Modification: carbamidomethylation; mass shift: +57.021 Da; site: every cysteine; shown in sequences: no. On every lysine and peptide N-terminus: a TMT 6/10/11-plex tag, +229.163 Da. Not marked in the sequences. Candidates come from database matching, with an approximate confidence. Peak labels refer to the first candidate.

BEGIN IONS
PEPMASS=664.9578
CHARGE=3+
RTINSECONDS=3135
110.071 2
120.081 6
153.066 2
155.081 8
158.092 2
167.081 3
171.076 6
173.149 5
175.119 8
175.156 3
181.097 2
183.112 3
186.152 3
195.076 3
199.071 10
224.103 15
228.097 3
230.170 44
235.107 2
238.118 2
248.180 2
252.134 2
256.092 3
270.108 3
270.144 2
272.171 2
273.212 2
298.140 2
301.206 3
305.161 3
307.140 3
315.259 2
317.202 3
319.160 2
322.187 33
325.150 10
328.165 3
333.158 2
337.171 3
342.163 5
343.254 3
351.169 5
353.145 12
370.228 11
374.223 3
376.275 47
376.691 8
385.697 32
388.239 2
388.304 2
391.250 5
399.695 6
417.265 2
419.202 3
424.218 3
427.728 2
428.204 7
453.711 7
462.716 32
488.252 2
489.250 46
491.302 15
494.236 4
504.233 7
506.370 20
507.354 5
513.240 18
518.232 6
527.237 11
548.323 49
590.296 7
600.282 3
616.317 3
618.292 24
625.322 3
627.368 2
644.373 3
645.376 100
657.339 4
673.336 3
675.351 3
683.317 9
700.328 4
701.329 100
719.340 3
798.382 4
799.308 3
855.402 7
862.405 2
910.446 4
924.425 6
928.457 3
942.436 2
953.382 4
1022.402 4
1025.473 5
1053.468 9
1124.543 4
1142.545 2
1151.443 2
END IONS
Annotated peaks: 376.28: y(1) +K, 491.30: y(2) +D, 548.32: y(3) +G, 645.38: y(4) +P, 317.20: b(1) +S, 374.22: b(2) +G, 489.25: b(3) +D, 618.29: b(4) +E, 799.31: b(5) +T(ph), 953.38: b(7) +PG, 627.37: y(4)-H2O, 600.28: b(4)-H2O, 701.33: b(5)-H3PO4, 798.38: b(6)-H3PO4, 855.40: b(7)-H3PO4, 1022.40: b(8)-H3PO4, 1151.44: b(9)-H3PO4, 590.30: a(4), 155.08: int. PG, 270.11: int. PGD, 230.17: whole tag
Rank 1: SGDET(ph)PGS(ph)EVPGDK (near certain)
Elemental formula: C71[13C]8H129N17[15N]2O36P2; Mass error: -0.8 ppm; Matched intensity: 51%; Cleavages seen: 10 of 13; Species: Homo sapiens; Observed mass: 1991.852 Da; Order taken from the database: P6-G7, S8-V10

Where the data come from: Species of origin: Homo sapiens. Experimental condition: material: biliary tract cancer cells; strain: KKU-100; time: 15 min; extract: Fe(III)-IMAC phosphopeptide enrichment. enzyme=trypsin. Spectra were acquired on Q Exactive.